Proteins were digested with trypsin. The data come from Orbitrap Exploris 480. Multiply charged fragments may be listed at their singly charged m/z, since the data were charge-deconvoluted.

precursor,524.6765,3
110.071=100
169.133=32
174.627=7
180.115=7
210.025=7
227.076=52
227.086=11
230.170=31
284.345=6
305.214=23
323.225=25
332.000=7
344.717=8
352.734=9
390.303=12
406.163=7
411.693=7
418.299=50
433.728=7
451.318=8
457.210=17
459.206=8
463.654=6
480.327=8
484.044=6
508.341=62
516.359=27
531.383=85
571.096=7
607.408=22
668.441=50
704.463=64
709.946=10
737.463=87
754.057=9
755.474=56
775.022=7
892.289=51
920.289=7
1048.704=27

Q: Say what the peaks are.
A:
- 451.32: y1
- 508.34: y2
- 607.41: y3
- 704.46: y4
- 352.73: y4++
- 418.30: b1
- 531.38: b2
- 668.44: b3
- 755.47: b4
- 737.46: b4-H2O
- 390.30: a1
- 110.07: immonium H
- 305.21: cleaved tag

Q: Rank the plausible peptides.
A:
* (tmtpro)-LIHSLPVGK(tmtpro) (secure)

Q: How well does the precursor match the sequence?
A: From the calculated m/z, 524.6758, an error of +1.3 ppm follows.

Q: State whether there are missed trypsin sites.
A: Zero missed sites.

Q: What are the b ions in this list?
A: b1, b2, b3 and b4.